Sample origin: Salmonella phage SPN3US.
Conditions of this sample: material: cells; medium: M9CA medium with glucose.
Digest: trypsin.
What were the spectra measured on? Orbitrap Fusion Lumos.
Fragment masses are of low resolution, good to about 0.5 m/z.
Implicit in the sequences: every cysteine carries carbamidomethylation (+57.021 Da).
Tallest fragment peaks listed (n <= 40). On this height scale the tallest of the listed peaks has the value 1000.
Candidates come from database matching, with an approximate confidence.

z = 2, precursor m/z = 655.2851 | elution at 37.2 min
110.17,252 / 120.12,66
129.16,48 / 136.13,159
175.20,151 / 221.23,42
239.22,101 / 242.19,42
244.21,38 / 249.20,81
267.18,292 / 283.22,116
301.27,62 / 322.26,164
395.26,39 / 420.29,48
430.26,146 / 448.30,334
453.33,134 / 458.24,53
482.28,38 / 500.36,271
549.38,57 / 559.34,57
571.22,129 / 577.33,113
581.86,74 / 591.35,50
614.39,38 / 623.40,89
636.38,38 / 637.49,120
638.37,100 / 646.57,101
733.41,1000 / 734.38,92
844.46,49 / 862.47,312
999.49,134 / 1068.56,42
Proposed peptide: FYHEPSENMR (99%)
PTMs: none; Calculated monoisotopic mass: 1308.5557 Da; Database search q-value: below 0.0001
Matched peaks: y6 at 733.41, b3 at 448.30, y7 at 862.47, y8^2 at 500.36, H immonium at 110.17, Y immonium at 136.13, y1 at 175.20, b3-18 at 430.26, y8 at 999.49, a2 at 283.22, b4 at 577.33, precursor-18^2 at 646.57, y6+i at 734.38, y9^2 at 581.86, b4-18 at 559.34, y7-18 at 844.46, y5 at 636.38